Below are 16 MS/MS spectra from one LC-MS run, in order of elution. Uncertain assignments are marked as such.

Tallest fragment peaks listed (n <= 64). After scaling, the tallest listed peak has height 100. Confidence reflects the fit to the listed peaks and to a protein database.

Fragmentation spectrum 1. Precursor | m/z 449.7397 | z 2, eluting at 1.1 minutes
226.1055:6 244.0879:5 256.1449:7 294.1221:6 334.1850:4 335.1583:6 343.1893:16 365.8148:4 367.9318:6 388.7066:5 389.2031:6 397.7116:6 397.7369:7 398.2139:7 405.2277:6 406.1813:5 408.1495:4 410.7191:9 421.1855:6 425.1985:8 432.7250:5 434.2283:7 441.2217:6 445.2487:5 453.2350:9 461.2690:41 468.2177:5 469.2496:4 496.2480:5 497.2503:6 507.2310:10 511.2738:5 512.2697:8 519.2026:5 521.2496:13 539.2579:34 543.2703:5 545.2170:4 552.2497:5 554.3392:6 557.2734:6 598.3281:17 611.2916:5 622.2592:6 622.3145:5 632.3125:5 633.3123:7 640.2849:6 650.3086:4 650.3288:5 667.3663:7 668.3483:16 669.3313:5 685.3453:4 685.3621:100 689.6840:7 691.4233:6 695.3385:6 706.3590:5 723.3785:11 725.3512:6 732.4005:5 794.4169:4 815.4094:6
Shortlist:
- NVSHSNIK (confidence 50%)
Annotation: [(334.1850, "y6-18^2+"), (343.1893, "y6^2+"), (421.1855, "b4-17"), (441.2217, "prec-17^2+"), (461.2690, "y4"), (507.2310, "b5-18"), (598.3281, "y5"), (622.2592, "b6-17"), (668.3483, "y6-17"), (685.3621, "y6")]

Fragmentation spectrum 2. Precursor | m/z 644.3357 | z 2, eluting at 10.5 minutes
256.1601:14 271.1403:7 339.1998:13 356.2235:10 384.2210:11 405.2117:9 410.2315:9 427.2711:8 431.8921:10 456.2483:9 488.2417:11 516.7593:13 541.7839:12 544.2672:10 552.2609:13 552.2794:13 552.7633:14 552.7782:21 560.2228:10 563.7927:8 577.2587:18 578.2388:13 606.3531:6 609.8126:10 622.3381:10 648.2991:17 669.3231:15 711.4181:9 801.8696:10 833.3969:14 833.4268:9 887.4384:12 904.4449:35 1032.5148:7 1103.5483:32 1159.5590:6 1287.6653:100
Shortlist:
- ALAGAAK(+57.02)AGDTER (confidence 75%)
Annotation: [(271.1403, "internal-AGAA"), (384.2210, "b5"), (405.2117, "y3"), (488.2417, "y9^2+"), (516.7593, "y10^2+"), (552.2794, "y11^2+"), (577.2587, "y5"), (648.2991, "y6"), (711.4181, "b8"), (887.4384, "y8-17"), (904.4449, "y8"), (1032.5148, "y10"), (1103.5483, "y11"), (1287.6653, "prec")]

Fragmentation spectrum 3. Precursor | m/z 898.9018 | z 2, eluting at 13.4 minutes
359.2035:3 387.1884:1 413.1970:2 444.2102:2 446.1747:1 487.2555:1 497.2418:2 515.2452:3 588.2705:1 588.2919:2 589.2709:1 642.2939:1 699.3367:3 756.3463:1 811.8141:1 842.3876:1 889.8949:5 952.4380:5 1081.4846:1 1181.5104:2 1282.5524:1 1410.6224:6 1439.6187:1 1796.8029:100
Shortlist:
- DTAVGATTEPEHGGDPSR (confidence 90%)
Theoretical neutral mass: 1795.7973 Da | Mass error: -4.6 ppm | Share of listed intensity explained: 87% | Organism: Caulobacter vibrioides | Termini: one end was not made by the enzyme
Annotation: [(359.2035, "y3"), (387.1884, "b4"), (444.2102, "b5"), (497.2418, "b6-18"), (515.2452, "b6"), (588.2705, "y6"), (699.3367, "b8-18"), (889.8949, "prec-18^2+"), (1181.5104, "y11"), (1282.5524, "y12"), (1410.6224, "y14"), (1796.8029, "prec")]

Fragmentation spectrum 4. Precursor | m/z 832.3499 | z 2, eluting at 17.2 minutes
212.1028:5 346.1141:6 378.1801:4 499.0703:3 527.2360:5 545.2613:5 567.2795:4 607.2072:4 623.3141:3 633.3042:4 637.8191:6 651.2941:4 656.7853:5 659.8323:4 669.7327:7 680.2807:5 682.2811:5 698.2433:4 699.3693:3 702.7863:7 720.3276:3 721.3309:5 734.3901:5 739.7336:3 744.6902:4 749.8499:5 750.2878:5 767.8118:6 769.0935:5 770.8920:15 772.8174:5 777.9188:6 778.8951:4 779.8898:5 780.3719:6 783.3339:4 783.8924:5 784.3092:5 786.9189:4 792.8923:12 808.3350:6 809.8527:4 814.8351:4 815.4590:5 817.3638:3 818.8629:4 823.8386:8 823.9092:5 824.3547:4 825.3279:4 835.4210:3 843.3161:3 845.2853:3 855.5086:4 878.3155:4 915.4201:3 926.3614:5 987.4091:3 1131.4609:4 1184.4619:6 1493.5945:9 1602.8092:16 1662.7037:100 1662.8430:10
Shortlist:
- VAAGYSGNEAAAEAC(+57.02)AK + an aluminium ion in place of three protons (+23.958 Da) (site open) (confidence 40%)
Annotation: [(378.1801, "y3"), (702.7863, "y14-18^2+"), (720.3276, "b8"), (823.8386, "prec-17^2+"), (926.3614, "b10-18"), (1184.4619, "y12-18"), (1493.5945, "y15")]

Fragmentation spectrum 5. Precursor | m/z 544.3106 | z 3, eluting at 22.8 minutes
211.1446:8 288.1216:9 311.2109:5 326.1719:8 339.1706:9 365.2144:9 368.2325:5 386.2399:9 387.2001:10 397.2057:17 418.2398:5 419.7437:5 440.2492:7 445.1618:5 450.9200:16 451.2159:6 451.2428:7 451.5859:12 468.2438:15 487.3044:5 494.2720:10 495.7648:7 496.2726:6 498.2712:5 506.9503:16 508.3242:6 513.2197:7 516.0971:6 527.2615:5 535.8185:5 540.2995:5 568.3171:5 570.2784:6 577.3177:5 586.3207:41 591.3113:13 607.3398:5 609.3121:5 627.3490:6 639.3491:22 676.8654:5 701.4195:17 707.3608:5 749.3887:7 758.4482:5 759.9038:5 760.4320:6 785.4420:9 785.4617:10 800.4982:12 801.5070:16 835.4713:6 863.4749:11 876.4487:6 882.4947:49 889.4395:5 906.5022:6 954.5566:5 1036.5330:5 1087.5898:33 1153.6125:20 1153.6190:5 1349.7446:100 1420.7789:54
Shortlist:
- IPAPVEAAPAKAEAAPK (confidence 99%)
Theoretical neutral mass: 1629.9090 Da | Mass error: +0.6 ppm | Share of listed intensity explained: 43% | Organism: Caulobacter vibrioides | Termini: one end was not made by the enzyme
Annotation: [(211.1446, "b2"), (326.1719, "internal-PVE"), (386.2399, "y4"), (397.2057, "internal-APVE"), (468.2438, "internal-PVEAA"), (568.3171, "y6-18"), (577.3177, "y12^2+"), (586.3207, "y6"), (607.3398, "b6"), (785.4420, "y8"), (882.4947, "y9"), (1153.6190, "y12"), (1349.7446, "y14"), (1420.7789, "y15")]

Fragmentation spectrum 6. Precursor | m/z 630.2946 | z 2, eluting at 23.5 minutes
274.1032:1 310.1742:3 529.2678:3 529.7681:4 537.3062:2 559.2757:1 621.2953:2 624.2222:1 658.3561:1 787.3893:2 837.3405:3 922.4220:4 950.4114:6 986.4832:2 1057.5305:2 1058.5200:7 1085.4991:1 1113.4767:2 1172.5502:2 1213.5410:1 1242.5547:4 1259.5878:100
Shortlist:
- SDAAQEVGGIYK plus a sodium ion in place of a proton (+21.982 Da), site not determined (confidence 90%)
Organism: Caulobacter vibrioides
Annotation: [(274.1032, "b3"), (310.1742, "y2"), (529.2678, "y10^2+"), (529.7681, "y10^2+ M+1"), (537.3062, "y5"), (621.2953, "prec-18^2+"), (624.2222, "b6"), (787.3893, "y7"), (837.3405, "b9"), (922.4220, "a10"), (950.4114, "b10"), (986.4832, "y9"), (1057.5305, "y10"), (1113.4767, "b11"), (1172.5502, "y11"), (1259.5878, "prec")]

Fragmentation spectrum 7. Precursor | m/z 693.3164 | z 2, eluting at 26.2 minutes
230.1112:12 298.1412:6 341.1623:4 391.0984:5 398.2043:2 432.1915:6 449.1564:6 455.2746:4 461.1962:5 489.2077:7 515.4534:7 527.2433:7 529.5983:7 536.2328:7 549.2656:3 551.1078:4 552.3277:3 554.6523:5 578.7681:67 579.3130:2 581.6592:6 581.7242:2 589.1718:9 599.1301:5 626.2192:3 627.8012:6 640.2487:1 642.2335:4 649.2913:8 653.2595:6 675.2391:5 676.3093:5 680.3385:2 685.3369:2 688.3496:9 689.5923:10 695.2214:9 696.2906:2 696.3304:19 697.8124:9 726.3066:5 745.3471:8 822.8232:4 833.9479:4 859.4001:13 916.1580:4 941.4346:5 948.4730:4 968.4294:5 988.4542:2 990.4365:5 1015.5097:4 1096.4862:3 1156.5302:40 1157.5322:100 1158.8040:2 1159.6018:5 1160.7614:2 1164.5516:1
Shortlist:
- TQPAEYFEASSR (confidence 70%)
Annotation: [(230.1112, "b2"), (298.1412, "internal-PAE"), (398.2043, "b4"), (527.2433, "b5"), (549.2656, "y5"), (578.7681, "y10^2+"), (696.3304, "y6"), (859.4001, "y7"), (988.4542, "y8"), (1156.5302, "y10")]

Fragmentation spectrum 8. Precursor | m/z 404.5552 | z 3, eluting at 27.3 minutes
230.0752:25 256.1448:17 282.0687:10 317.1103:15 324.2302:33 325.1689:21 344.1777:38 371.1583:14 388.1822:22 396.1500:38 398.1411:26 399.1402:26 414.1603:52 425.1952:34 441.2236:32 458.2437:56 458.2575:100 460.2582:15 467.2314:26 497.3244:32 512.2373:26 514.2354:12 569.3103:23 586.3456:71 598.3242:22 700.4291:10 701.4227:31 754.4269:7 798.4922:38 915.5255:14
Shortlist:
- PNSDVLKPWR (confidence 65%)
Annotation: [(317.1103, "internal-NSD"), (344.1777, "y2-17"), (396.1500, "b4-18"), (414.1603, "b4"), (441.2236, "y3-17"), (458.2575, "y3"), (569.3103, "y4-17"), (586.3456, "y4"), (798.4922, "y6")]

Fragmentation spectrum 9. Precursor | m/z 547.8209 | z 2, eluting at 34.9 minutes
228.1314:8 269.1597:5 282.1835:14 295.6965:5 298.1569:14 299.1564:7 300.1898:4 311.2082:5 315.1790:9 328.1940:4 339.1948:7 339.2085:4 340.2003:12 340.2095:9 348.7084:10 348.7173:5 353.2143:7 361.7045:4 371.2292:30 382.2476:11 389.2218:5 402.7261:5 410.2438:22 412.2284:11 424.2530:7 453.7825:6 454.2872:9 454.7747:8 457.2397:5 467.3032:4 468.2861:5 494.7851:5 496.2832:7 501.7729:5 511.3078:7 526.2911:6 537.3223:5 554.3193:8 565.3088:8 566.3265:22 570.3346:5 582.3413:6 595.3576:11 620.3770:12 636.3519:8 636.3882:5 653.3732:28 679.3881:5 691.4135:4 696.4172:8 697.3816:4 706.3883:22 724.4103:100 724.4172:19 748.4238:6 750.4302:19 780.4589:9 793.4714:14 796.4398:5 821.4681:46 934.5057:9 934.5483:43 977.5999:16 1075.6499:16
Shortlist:
- WKPVAAAPLAA (confidence 99%)
Theoretical neutral mass: 1093.6284 Da | Mass error: -1.1 ppm | Share of listed intensity explained: 38% | Organism: Caulobacter vibrioides | Termini: one end was not made by the enzyme
Annotation: [(298.1569, "b2-17"), (315.1790, "b2"), (353.2143, "y4-18"), (371.2292, "y4"), (402.7261, "b8-17^2+"), (412.2284, "b3"), (454.7747, "y10^2+"), (494.7851, "b10-17^2+"), (511.3078, "b4"), (565.3088, "b5-17"), (582.3413, "b5"), (636.3519, "b6-17"), (653.3732, "b6"), (696.4172, "a7"), (724.4172, "b7"), (780.4589, "y9"), (793.4714, "a8"), (821.4681, "b8"), (934.5483, "b9")]

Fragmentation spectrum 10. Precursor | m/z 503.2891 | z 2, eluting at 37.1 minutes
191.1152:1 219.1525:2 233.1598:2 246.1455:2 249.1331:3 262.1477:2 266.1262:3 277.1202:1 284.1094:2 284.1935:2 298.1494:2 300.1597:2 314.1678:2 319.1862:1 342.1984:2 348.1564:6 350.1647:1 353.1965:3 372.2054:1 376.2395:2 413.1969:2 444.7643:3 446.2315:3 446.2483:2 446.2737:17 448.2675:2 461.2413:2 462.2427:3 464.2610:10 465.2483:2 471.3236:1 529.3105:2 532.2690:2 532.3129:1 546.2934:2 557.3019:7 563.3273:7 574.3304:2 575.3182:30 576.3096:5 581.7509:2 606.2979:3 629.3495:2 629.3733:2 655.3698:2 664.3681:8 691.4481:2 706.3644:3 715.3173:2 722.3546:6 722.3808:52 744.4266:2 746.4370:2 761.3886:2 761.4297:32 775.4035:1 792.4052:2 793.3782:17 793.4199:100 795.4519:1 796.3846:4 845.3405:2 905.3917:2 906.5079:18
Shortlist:
- VLAFEIASR (confidence 99%)
Theoretical neutral mass: 1004.5655 Da | Mass error: -1.8 ppm | Share of listed intensity explained: 59% | Organism: Caulobacter vibrioides | Termini: one end was not made by the enzyme
Annotation: [(262.1477, "y2"), (277.1202, "internal-FE"), (284.1935, "b3"), (314.1678, "internal-EIA"), (348.1564, "internal-AFE"), (446.2737, "y4"), (461.2413, "internal-LAFE"), (557.3019, "y5-18"), (575.3182, "y5"), (655.3698, "b6-18"), (722.3808, "y6"), (744.4266, "b7"), (775.4035, "y7-18"), (793.4199, "y7"), (906.5079, "y8")]

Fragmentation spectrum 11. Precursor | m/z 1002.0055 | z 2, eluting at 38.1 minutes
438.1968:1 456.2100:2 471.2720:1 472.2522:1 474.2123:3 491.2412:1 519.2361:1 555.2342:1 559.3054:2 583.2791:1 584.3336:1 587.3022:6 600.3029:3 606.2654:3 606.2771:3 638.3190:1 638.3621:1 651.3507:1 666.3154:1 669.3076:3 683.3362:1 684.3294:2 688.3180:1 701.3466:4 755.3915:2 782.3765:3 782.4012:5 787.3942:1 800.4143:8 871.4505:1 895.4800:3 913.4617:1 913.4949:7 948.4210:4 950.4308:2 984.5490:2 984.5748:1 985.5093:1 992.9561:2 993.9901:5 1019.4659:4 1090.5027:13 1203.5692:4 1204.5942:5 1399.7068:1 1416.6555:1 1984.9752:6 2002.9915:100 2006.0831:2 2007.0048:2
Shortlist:
- ISESGLNVIAANDLSDGAEK (confidence 90%)
Theoretical neutral mass: 2001.9855 Da | Mass error: +5.5 ppm | Share of listed intensity explained: 74% | Organism: Caulobacter vibrioides | Termini: one end was not made by the enzyme
Annotation: [(456.2100, "b5-18"), (474.2123, "b5"), (519.2361, "y5"), (559.3054, "a6"), (587.3022, "b6"), (606.2771, "y6"), (683.3362, "b7-18"), (684.3294, "b7-17"), (701.3466, "b7"), (782.4012, "b8-18"), (800.4143, "b8"), (895.4800, "b9-18"), (913.4949, "b9"), (948.4210, "y9"), (984.5490, "b10"), (1019.4659, "y10"), (1090.5027, "y11"), (1203.5692, "y12"), (2002.9915, "prec")]

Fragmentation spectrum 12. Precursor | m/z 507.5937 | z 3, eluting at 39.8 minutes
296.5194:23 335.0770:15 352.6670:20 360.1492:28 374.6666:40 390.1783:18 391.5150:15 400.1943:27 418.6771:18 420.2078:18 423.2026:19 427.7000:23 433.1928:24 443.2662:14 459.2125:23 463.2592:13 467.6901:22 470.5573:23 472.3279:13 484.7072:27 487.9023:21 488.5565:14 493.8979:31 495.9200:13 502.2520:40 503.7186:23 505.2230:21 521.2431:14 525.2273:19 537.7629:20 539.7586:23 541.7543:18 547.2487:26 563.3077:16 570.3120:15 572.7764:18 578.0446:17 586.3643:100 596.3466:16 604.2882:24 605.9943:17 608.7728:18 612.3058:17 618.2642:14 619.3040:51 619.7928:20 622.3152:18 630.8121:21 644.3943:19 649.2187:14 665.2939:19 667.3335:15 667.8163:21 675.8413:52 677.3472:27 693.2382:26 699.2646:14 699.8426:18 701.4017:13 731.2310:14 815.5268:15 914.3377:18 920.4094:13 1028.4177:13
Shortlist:
- AVLVVADNDNALLR with a calcium ion in place of two protons (+37.947 Da) (unlocalised) (confidence 40%)
Annotation: [(472.3279, "y4"), (484.7072, "y8^2+"), (586.3643, "y5"), (619.3040, "y11^2+"), (667.3335, "y12-17^2+"), (675.8413, "y12^2+"), (701.4017, "y6")]

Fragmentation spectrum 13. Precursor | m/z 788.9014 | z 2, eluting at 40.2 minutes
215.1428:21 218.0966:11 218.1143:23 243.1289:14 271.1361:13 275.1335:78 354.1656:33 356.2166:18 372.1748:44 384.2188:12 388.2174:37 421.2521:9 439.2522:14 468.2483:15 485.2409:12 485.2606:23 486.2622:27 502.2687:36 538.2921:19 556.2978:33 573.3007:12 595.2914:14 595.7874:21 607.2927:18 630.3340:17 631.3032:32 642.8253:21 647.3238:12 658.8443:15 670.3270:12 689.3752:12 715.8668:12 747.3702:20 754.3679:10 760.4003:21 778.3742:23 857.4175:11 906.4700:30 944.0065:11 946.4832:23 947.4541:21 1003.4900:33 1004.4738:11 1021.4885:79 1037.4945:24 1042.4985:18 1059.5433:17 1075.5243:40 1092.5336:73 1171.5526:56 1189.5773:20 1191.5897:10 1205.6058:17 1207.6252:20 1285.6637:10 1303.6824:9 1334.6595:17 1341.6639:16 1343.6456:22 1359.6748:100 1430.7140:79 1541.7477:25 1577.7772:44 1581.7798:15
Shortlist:
- EIELADKFENLGAQ (confidence 90%)
Theoretical neutral mass: 1575.7781 Da | Mass error: +6.5 ppm | Share of listed intensity explained: 66% | Organism: Caulobacter vibrioides | Termini: one end was not made by the enzyme
Annotation: [(215.1428, "a2"), (218.1143, "y2"), (275.1335, "y3"), (354.1656, "b3-18"), (356.2166, "internal-IEL"), (372.1748, "b3"), (388.2174, "y4"), (485.2409, "y5-17"), (485.2606, "b4"), (502.2687, "y5"), (538.2921, "b5-18"), (556.2978, "b5"), (595.2914, "b10^2+"), (631.3032, "y6"), (642.8253, "b11-18^2+"), (715.8668, "b13^2+"), (778.3742, "y7"), (906.4700, "y8"), (946.4832, "b8"), (1003.4900, "y9-18"), (1004.4738, "y9-17"), (1021.4885, "y9"), (1075.5243, "b9"), (1092.5336, "y10"), (1171.5526, "b10-18"), (1189.5773, "b10"), (1205.6058, "y11"), (1334.6595, "y12"), (1341.6639, "b12-18"), (1359.6748, "b12"), (1430.7140, "b13")]

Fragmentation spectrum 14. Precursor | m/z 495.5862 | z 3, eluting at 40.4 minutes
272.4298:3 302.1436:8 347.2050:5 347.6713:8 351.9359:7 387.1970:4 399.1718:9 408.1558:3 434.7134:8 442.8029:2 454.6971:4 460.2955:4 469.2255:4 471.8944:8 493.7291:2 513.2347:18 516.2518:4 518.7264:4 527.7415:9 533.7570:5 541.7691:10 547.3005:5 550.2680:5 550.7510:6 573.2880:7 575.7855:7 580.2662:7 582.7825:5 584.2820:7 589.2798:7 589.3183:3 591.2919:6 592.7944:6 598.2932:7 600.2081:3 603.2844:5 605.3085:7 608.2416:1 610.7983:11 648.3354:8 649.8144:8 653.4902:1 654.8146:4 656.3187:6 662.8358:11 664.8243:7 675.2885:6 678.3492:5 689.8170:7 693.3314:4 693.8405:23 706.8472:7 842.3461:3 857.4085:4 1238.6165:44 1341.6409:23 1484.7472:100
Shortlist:
- VFGVTVPASELATR and a calcium ion in place of two protons (+37.947 Da), position not fixed by the fragments (confidence 35%)
Annotation: [(347.2050, "y3"), (460.2955, "y4"), (541.7691, "y10^2+"), (582.7825, "y11-17^2+"), (591.2919, "y11^2+"), (610.7983, "y12-18^2+"), (693.3314, "y13^2+"), (1238.6165, "y12"), (1484.7472, "prec")]

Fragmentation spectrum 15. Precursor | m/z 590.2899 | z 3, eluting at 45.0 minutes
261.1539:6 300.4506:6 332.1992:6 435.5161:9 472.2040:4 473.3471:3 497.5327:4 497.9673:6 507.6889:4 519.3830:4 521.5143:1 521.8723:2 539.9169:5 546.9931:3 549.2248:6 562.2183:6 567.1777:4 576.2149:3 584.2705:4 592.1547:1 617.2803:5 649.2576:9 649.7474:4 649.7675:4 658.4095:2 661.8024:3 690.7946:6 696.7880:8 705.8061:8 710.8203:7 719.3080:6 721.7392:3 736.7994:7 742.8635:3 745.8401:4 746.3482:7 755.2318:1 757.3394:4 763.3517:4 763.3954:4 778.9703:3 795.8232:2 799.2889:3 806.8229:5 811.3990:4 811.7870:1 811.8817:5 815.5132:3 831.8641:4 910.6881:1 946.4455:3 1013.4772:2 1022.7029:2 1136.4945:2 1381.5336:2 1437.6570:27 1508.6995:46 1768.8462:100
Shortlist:
- FIAPDSNGDGVADLVLK with a potassium ion in place of a proton (+37.956 Da) (unlocalised) (confidence 40%)
Annotation: [(332.1992, "b3"), (658.4095, "y6"), (661.8024, "y13-18^2+"), (710.8203, "y14-17^2+"), (745.8401, "y15-18^2+"), (746.3482, "y15-17^2+"), (811.3990, "y16^2+"), (1437.6570, "y14"), (1508.6995, "y15"), (1768.8462, "prec")]

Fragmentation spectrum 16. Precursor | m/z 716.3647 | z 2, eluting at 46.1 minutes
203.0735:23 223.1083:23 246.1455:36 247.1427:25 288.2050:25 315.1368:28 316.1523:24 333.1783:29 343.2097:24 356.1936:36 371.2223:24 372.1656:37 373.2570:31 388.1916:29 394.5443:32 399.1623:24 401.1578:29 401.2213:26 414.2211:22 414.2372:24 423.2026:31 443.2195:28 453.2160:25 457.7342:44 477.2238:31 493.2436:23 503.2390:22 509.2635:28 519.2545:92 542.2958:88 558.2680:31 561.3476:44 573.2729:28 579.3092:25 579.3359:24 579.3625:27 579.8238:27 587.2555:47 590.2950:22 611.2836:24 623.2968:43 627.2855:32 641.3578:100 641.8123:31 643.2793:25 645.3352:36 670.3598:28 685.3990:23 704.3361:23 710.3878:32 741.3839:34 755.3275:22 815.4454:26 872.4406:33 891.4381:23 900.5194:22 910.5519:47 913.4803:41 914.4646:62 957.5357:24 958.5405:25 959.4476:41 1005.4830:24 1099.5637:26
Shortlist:
- TAIQQVSNAWSNL (confidence 99%)
Theoretical neutral mass: 1430.7154 Da | Mass error: -0.4 ppm | Share of listed intensity explained: 32% | Organism: Caulobacter vibrioides | Termini: one end was not made by the enzyme
Annotation: [(246.1455, "y2"), (316.1523, "y3-17"), (333.1783, "y3"), (356.1936, "internal-QQV"), (372.1656, "internal-NAW"), (414.2372, "b4"), (519.2545, "y4"), (542.2958, "b5"), (573.2729, "y5-17"), (590.2950, "y5"), (641.3578, "b6"), (704.3361, "y6"), (710.3878, "b7-18"), (872.4406, "y8-18"), (913.4803, "b9"), (1099.5637, "b10")]

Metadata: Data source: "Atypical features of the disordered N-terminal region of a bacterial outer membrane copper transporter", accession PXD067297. Sample source (organism): Caulobacter vibrioides NA1000. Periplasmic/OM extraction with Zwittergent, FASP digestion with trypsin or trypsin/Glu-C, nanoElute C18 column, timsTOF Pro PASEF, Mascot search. The sample: strain: NA1000; medium: PYE. enzyme=trypsin. The instrument in this experiment was timsTOF Pro.